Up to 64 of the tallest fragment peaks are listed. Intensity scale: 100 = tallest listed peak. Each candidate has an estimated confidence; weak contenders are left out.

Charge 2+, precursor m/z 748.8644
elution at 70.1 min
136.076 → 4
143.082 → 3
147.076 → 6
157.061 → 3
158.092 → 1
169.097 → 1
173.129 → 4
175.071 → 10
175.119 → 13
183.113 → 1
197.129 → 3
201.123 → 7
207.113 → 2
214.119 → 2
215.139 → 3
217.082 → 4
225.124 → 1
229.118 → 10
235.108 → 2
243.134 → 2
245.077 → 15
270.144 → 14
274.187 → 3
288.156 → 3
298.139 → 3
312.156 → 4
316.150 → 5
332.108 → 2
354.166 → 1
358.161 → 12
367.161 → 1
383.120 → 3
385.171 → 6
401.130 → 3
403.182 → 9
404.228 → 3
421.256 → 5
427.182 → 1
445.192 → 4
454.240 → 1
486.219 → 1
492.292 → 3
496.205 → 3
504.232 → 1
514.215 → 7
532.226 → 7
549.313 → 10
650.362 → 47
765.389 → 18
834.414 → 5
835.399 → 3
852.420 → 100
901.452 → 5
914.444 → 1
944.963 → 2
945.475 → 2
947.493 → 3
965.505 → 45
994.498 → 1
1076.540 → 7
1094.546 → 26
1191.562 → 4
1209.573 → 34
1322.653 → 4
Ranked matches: {"SSLDEISDTGAFVR": "almost certain"}
PTMs: none; Elemental formula: C63H101N17O25; Bonds covered: 12 of 13; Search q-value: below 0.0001; Source protein: Uncharacterized protein yqjG (KK1_014332, A0A151SVU0); Location: 35-48; Protein's organism: Cajanus cajan; Measured neutral mass: 1495.714 Da; Order not shown by the fragments: none
Annotated peaks: 852.420 [y8]; 650.362 [y6]; 965.505 [y9]; 1209.573 [y11]; 1094.546 [y10]; 765.389 [y7]; 245.077 [internal-DE]; 270.144 [b3-18]; 175.119 [y1]; 358.161 [internal-LDE]; 549.313 [y5]; 175.071 [b2]; 229.118 [internal-LD]; 403.182 [b4]; 514.215 [b5-18]; 1076.540 [y10-18]; 201.123 [internal-SL]; 532.226 [b5]; 147.076 [a2]; 385.171 [b4-18]; 316.150 [internal-SLD]; 834.414 [y8-18]; 421.256 [y3]; 1322.653 [y12]; 173.129 [internal-SL-28]; 445.192 [internal-SLDE]; 217.082 [internal-DT]; 1191.562 [y11-18]; 274.187 [y2]; 492.292 [y4]; 215.139 [internal-EI-28]; 947.493 [y9-18]; 298.139 [internal-SLD-18]; 404.228 [y3-17]; 157.061 [b2-18]; 835.399 [y8-17]; 288.156 [b3]; 243.134 [internal-EI]; 225.124 [internal-EI-18]; 158.092 [y1-17]; 504.232 [a5]; 183.113 [internal-SL-18]

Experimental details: Organism of origin: Cajanus cajan. Experimental condition: material: leaf. The digesting enzyme was trypsin. Spectra from Q Exactive HF.